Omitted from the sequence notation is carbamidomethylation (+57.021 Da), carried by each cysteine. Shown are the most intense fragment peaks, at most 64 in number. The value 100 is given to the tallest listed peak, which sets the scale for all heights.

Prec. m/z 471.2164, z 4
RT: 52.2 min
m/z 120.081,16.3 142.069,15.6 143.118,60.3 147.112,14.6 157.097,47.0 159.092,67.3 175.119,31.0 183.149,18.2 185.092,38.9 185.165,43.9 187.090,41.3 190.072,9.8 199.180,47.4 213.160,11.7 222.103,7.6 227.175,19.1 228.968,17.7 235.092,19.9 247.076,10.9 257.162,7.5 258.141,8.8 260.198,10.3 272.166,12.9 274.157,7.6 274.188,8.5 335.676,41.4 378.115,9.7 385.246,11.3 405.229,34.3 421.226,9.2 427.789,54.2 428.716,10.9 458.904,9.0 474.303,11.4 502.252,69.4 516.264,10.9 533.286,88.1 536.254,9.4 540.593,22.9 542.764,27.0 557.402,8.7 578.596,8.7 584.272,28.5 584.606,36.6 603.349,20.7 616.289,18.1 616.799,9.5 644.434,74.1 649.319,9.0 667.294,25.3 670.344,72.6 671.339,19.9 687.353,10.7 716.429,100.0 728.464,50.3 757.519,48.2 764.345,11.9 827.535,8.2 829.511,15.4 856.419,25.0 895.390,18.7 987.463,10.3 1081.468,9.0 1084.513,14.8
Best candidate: MMDMK[Methyl]FPMWHQMVR
Confidence in the match: likely, 80%
Lower-ranked matches: MMD[Methyl]MKFPMWHQMVR - unlikely, 5%
Too few site-determining ions to place the modification firmly.
Observed mass: 1880.836 Da
Fragment matches (first sequence): 175.119 is y1; 274.188 is y2; 405.229 is y3; 533.286 is y4; 670.344 is y5; 335.676 is y5^2; 856.419 is y6; 428.716 is y6^2; 987.463 is y7; 1084.513 is y8; 542.764 is y8^2; 616.289 is y9^2; 687.353 is y10^2; 502.252 is y11^3; 540.593 is y12^3; 584.272 is y13^3; 378.115 is b3; 895.390 is b7; 257.162 is y2-NH3; 516.264 is y4-NH3; 235.092 is a2; 421.226 is internal-MK[Methyl]F; 536.254 is internal-DMK[Methyl]F; 120.081 is imm(F); 159.092 is imm(W); 584.606 is y13^3 isotope

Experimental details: The sample: organism: Metallosphaera javensis and Candidatus Micrarchaeota ARM-1; material: whole cells; treatment: co-culture with symbiont ARM-1. Proteolysis: trypsin. Mass spectrometer Orbitrap Exploris 480, fragmentation HCD.